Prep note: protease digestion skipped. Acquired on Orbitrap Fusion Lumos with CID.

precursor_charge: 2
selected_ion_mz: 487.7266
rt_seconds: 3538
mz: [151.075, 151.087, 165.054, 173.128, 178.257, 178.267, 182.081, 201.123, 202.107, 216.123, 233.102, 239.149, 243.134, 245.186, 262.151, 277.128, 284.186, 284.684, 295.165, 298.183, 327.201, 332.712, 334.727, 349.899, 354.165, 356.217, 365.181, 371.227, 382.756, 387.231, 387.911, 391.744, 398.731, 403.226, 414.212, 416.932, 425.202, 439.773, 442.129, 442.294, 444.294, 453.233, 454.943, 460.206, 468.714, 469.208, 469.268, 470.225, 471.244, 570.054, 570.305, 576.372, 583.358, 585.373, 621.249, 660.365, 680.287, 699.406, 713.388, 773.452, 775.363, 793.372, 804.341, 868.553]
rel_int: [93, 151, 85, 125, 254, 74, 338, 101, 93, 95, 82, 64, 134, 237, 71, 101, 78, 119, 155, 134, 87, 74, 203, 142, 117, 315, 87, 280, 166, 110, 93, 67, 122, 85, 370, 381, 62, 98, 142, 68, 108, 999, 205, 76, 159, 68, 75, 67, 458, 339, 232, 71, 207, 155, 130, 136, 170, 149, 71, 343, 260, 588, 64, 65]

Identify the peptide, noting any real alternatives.
GLSSDGYLY, 90%; else KDSEGYIY, 10%

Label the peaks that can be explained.
y1 182.08, y2 295.17, b5 460.21, b7 680.29, b8-H2O 775.36, b8 793.37, y7 804.34

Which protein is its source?
Protein furry homolog-like (FRYL, O94915), residues 1126 to 1134.

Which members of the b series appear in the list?
b5, b7 and b8.